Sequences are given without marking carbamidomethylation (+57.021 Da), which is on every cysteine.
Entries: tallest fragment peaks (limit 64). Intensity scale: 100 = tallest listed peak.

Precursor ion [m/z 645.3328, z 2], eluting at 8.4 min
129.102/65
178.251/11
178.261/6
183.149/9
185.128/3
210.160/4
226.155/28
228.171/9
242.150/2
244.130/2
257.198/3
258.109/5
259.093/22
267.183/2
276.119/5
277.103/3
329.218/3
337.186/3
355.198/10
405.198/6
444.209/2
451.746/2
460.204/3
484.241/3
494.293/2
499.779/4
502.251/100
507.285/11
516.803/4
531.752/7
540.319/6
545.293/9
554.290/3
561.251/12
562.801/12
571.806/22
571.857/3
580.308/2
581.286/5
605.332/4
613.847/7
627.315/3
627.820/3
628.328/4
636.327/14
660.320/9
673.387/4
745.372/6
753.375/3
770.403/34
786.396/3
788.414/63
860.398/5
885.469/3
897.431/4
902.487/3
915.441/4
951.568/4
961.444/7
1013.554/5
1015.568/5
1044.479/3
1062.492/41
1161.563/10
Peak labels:
y2 277.103
y3 405.198
y4 502.251
y6 745.372
y7 860.398
y8 961.444
y9 1062.492
y9(2+) 531.752
y10 1161.563
y10(2+) 581.286
b2 228.171
b3 329.218
b5 545.293
b6 673.387
b7 788.414
b8 885.469
b9 1013.554
b9(2+) 507.285
b10(2+) 571.806
y2-18 259.093
y4-18 484.241
y9-18 1044.479
b2-18 210.160
b7-18 770.403
b10-18(2+) 562.801
prec-18(2+) 636.327
internal PK 226.155
internal DK 244.130
internal PKE-18 337.186
internal PKE 355.198
internal TDKD 460.204
Ranking:
#1 KVTTDKDPKEE [confident, 99%]
Precursor mass error: -0.0 ppm
Intensity explained: 69%
Residues the ladder does not order: none

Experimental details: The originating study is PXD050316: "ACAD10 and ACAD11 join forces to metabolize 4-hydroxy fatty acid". This sample is of Homo sapiens origin. The sample: material: cell lysate affinity pull-down; extract: anti-HA pull-down. The protein sample was treated with Glu-C for digestion. For these measurements the instrument was Orbitrap Fusion Lumos and fragmentation was done by HCD.